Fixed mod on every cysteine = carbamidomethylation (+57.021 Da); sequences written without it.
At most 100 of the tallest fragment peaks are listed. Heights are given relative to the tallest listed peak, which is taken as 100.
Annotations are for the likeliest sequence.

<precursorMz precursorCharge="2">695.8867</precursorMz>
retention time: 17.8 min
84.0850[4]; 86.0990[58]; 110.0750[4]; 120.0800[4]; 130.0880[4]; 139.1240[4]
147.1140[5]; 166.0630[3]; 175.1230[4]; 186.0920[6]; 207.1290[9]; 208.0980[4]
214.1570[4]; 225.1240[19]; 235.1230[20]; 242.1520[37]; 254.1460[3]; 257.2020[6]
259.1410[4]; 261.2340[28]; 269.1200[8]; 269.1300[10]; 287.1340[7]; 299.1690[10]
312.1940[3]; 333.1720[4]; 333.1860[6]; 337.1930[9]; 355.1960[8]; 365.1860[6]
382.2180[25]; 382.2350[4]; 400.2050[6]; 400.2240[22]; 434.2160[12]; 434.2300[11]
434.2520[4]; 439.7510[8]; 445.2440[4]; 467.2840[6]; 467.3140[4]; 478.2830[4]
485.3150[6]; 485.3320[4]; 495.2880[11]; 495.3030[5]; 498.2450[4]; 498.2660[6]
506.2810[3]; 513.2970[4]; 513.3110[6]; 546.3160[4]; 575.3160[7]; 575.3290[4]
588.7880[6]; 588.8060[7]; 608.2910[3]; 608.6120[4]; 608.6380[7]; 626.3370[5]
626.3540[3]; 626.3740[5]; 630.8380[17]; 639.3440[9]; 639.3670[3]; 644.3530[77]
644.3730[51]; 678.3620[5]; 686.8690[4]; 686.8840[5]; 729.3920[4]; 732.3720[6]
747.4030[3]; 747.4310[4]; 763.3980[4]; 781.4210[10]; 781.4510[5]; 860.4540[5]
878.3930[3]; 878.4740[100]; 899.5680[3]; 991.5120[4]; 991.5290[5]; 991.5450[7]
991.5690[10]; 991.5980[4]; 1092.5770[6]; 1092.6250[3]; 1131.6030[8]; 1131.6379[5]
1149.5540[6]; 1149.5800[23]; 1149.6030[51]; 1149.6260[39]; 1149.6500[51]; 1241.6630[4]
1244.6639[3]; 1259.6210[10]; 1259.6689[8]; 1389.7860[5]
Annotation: y_8+ at 878.47, y_6+ at 644.35, imm(L/I) at 86.10, y_11+ at 1149.63, b_2+ at 242.15, b_4+ at 400.22, b_2-NH3+ at 225.12, y_12-NH3++ at 630.84, y_4+ at 434.23, b_5-H2O+ at 495.29, b_3+ at 299.17, y_9+ at 991.57, y_7+ at 781.42, y_12++ at 639.34, y_12-H2O+ at 1259.67, y_11-H2O+ at 1131.60, QGT internal at 287.13, y_11++ at 575.32, y_1+ at 147.11, prec-H2O++ at 686.88, y_8-H2O+ at 860.45, y_1-NH3+ at 130.09, b_7-H2O+ at 729.39, y_7-H2O+ at 763.40, a_2+ at 214.16, y_3+ at 333.17, b_5+ at 513.30, b_12+ at 1244.66, y_10+ at 1092.63, TIP internal at 312.19, y_6-H2O+ at 626.35, b_7+ at 747.40
Putative peptide: IQGTIPHPITGEK (0.99)
Modified residues: none
Elemental formula: C62H103N17O19
Error: -2.0 ppm
Cleavages seen: 10 of 12
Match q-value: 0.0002
Organism: Streptomyces globisporus
Observed mass: 1389.759 Da
Residues whose order the peaks leave open: P8-I9, G11-E12

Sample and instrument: The sample under study is from Streptomyces globisporus. The sample: material: mycelium; setting: rhizosphere isolate of wild medicinal plants; medium: ISP-4 broth; time: 3 days growth; extract: intracellular proteins, tryptic digest. Digestion: trypsin. The instrument used was TripleTOF 5600.